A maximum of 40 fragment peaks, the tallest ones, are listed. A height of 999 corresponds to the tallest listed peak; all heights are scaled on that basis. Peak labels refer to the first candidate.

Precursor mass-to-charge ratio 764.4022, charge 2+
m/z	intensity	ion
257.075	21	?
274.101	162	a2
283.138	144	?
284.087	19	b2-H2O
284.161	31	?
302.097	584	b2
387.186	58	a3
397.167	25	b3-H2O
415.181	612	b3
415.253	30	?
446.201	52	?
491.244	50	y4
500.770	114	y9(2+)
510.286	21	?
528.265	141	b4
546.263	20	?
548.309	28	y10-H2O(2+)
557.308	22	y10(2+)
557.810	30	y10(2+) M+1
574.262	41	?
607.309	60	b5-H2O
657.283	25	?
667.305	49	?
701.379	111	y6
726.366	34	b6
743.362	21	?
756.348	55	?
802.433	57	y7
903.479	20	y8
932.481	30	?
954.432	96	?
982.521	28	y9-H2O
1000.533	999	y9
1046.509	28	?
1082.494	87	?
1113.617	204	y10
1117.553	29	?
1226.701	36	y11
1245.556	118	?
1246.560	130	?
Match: [Carbamidomethyl]-DEILPTTPISEQK (0.70)
Observed mass: 1526.790 Da

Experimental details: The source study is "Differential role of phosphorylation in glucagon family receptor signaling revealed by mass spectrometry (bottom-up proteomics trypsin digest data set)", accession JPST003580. Organism(s): Homo sapiens. Sample details: strain: FreeStyle 293-F; material: cells; treatment: glucagon (1-29); dose: 1 µM; time: 10 min. Enzymatic digestion was performed using trypsin.